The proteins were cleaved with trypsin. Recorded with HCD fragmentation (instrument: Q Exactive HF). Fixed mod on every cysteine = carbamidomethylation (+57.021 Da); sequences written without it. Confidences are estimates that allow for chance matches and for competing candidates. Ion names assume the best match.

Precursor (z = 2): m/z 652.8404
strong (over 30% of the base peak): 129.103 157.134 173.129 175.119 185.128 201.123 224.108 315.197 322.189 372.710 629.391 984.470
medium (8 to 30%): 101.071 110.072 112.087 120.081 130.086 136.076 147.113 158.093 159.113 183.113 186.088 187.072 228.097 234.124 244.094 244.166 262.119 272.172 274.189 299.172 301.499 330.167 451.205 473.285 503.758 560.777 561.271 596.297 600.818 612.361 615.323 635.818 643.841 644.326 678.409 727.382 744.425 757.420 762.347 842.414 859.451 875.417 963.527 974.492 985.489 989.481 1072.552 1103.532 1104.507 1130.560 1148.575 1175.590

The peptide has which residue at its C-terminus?
Arginine, i.e. R.

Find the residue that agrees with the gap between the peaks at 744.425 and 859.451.
The gap is 115.026, which matches aspartate (D), residue mass 115.027.

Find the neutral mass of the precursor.
1303.666 Da, the result of (m/z minus 1.00728) times 2.

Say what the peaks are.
{"175.119": "y1", "372.710": "y6++", "315.197": "y5++", "157.134": "a2", "185.128": "b2", "629.391": "y5", "234.124": "int NF-CO", "1103.532": "y9-NH3", "299.172": "b3", "644.326": "prec-NH3++", "112.087": "imm. R-NH3", "560.777": "y9++", "596.297": "y10++", "643.841": "prec-H2O++", "842.414": "y7-NH3", "989.481": "y8-NH3", "612.361": "y5-NH3", "1130.560": "b10", "158.093": "y1-NH3", "503.758": "y8++", "727.382": "y6-NH3", "744.425": "y6", "187.072": "int DA", "120.081": "imm. F", "186.088": "int AN", "561.271": "b5", "262.119": "int NF", "859.451": "y7"}

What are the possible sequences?
LANFDDANLRR (prob. 0.99)

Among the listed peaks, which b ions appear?
b2, b3, b5 and b10.